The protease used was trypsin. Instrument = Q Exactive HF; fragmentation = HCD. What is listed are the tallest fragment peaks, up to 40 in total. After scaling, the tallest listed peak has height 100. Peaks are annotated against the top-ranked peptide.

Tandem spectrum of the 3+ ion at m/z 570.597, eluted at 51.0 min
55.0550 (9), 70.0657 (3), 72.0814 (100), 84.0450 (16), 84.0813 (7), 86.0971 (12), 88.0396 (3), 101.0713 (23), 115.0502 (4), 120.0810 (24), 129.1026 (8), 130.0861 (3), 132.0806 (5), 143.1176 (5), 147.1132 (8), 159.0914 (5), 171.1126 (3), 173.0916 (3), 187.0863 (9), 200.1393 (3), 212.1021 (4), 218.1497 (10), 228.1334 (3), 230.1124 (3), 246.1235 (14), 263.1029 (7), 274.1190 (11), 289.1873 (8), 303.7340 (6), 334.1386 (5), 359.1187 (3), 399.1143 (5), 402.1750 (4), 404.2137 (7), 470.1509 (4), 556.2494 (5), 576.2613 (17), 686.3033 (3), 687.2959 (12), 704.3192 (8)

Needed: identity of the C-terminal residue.
Lysine, K.

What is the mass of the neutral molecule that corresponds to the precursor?
1708.769 Da; that is (m/z − 1.00728) times 3.

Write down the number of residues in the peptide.
The peptide is 16 residues long.

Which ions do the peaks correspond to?
y(1) = 147.1132, y(2) = 218.1497, y(3) = 289.1873, y(4) = 404.2137, y(6) = 576.2613, y(7) = 704.3192, b(2) = 274.1190, b(3) = 402.1750, y(1)-H2O = 129.1026, y(1)-NH3 = 130.0861, y(2)-H2O = 200.1393, y(7)-H2O = 686.3033, y(7)-NH3 = 687.2959, b(5)-H2O = 556.2494, a(2) = 246.1235, internal-AV-CO = 143.1176, internal-AV = 171.1126, internal-TA = 173.0916, internal-QT-H2O = 212.1021, internal-VQ = 228.1334, internal-QT = 230.1124, internal-FD = 263.1029, internal-AFD = 334.1386, internal-GDDA = 359.1187, immonium V = 72.0814, immonium Q-NH3 = 84.0450, immonium K-NH3 = 84.0813, immonium D = 88.0396, immonium Q = 101.0713, immonium F = 120.0810, immonium W = 159.0914

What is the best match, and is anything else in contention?
1) SWQTAFDAVQGDDAAK [0.99]

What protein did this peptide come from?
UPF0342 protein FTRO_0021070 (FTRO_0021070, A0A3F3H8Y4), residues 24 to 39.